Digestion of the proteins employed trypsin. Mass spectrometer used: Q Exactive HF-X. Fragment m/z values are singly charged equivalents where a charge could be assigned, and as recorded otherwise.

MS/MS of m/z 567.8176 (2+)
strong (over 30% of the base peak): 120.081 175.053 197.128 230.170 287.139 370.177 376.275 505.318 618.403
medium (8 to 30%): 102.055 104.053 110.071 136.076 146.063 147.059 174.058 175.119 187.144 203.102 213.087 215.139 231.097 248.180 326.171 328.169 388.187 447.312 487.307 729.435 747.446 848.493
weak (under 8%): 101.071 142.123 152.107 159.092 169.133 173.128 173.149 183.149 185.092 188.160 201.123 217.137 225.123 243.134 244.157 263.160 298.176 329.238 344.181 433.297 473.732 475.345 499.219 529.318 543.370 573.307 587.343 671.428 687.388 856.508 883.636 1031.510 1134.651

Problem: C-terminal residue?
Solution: Lysine, i.e. K.

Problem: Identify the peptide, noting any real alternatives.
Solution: [Acetyl]-MLTELEK[TMT6plex]
Posterior probability: 99%
Next best: nothing close

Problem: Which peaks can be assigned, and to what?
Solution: [(102.055, "immonium E"), (104.053, "immonium M"), (146.063, "a1"), (174.058, "b1"), (187.144, "int(LT-CO)"), (197.128, "int(LT-H2O)"), (203.102, "int(TE-CO)"), (213.087, "int(TE-H2O)"), (215.139, "int(LT)"), (225.123, "int(EL-H2O)"), (230.170, "cleaved tag"), (231.097, "int(TE)"), (243.134, "int(EL)"), (287.139, "b2"), (326.171, "int(LTE-H2O)"), (344.181, "int(LTE)"), (370.177, "b3-H2O"), (376.275, "y1"), (388.187, "b3"), (487.307, "y2-H2O"), (499.219, "b4-H2O"), (505.318, "y2"), (618.403, "y3"), (729.435, "y4-H2O"), (747.446, "y4"), (848.493, "y5")]

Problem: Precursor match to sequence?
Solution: Since the calculated m/z is 567.8175, the error works out to +0.1 ppm.

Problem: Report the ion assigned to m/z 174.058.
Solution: That peak, m/z 174.058, is b1: the first residue (M), charge 1+.

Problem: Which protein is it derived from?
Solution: Protein S100-A8 (S100A8, P05109), residues 1 to 7.